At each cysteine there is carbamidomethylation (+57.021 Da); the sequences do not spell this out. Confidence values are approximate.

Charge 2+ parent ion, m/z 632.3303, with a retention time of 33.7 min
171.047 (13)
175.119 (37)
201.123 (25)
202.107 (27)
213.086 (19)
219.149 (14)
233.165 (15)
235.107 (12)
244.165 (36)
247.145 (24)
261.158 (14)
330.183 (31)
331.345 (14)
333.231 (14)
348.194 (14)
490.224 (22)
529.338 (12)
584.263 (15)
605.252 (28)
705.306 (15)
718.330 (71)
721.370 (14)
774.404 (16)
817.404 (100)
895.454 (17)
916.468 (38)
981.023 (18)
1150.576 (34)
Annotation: {"175.119": "y1", "490.224": "y4", "605.252": "y5", "718.330": "y6", "817.404": "y7", "916.468": "y8", "1150.576": "y10", "201.123": "b2", "348.194": "b3", "330.183": "b3-H2O", "219.149": "int(FV-CO)", "235.107": "int(SF)", "247.145": "int(FV)"}
Leading candidate: ISFVVLDEADR
Confidence: 99%
Close rivals: none in contention
Calculated mass: 1262.6507 Da
Cleavages seen: 8 of 10

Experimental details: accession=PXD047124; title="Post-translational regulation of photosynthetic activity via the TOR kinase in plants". The sample is from Nicotiana benthamiana. The sample: material: leaf; treatment: biotin labelling; extract: streptavidin enrichment of biotinylated proteins. Cleaved with trypsin. Setup: Q Exactive, HCD.